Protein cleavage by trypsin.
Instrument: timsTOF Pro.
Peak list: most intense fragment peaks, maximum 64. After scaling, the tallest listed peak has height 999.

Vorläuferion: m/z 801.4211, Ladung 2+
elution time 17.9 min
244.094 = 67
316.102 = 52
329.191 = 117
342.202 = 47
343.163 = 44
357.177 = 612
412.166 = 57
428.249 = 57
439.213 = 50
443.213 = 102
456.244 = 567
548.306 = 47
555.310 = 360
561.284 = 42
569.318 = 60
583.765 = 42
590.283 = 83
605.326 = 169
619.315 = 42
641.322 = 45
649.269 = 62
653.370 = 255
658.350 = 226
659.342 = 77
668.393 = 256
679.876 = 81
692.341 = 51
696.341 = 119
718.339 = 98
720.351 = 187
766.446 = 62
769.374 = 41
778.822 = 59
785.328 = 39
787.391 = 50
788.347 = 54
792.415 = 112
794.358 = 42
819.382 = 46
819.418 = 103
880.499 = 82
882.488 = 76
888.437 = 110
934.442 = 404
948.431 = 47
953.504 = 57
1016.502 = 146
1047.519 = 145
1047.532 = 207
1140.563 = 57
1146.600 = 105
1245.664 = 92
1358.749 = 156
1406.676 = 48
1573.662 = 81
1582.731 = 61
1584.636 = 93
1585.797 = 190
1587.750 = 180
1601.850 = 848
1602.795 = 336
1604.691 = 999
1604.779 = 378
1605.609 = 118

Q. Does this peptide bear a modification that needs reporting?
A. Modifications to report: none.

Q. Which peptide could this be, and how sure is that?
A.
1. NEIVVLDVDGGSGTVK (confident)

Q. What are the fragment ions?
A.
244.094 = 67 [b2]
316.102 = 52 [?]
329.191 = 117 [?]
342.202 = 47 [EIV internal]
343.163 = 44 [?]
357.177 = 612 [b3]
412.166 = 57 [?]
428.249 = 57 [a4]
439.213 = 50 [b4-NH3]
443.213 = 102 [LDVD internal]
456.244 = 567 [b4]
548.306 = 47 [y6]
555.310 = 360 [b5]
561.284 = 42 [?]
569.318 = 60 [?]
583.765 = 42 [?]
590.283 = 83 [?]
605.326 = 169 [y7]
619.315 = 42 [?]
641.322 = 45 [?]
649.269 = 62 [?]
653.370 = 255 [?]
658.350 = 226 [?]
659.342 = 77 [?]
668.393 = 256 [b6]
679.876 = 81 [y14^2+]
692.341 = 51 [?]
696.341 = 119 [?]
718.339 = 98 [?]
720.351 = 187 [y8]
766.446 = 62 [?]
769.374 = 41 [?]
778.822 = 59 [?]
785.328 = 39 [?]
787.391 = 50 [?]
788.347 = 54 [?]
792.415 = 112 [precursor-H2O^2+]
794.358 = 42 [?]
819.382 = 46 [?]
819.418 = 103 [y9]
880.499 = 82 [?]
882.488 = 76 [b8]
888.437 = 110 [?]
934.442 = 404 [y10]
948.431 = 47 [?]
953.504 = 57 [?]
1016.502 = 146 [?]
1047.519 = 145 [?]
1047.532 = 207 [y11]
1140.563 = 57 [?]
1146.600 = 105 [y12]
1245.664 = 92 [y13]
1358.749 = 156 [y14]
1406.676 = 48 [?]
1573.662 = 81 [?]
1582.731 = 61 [?]
1584.636 = 93 [?]
1585.797 = 190 [?]
1587.750 = 180 [?]
1601.850 = 848 [?]
1602.795 = 336 [?]
1604.691 = 999 [?]
1604.779 = 378 [?]
1605.609 = 118 [?]

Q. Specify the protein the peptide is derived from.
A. Beta-galactosidase (Amuc_1686, B2UM60), residues 587 to 602.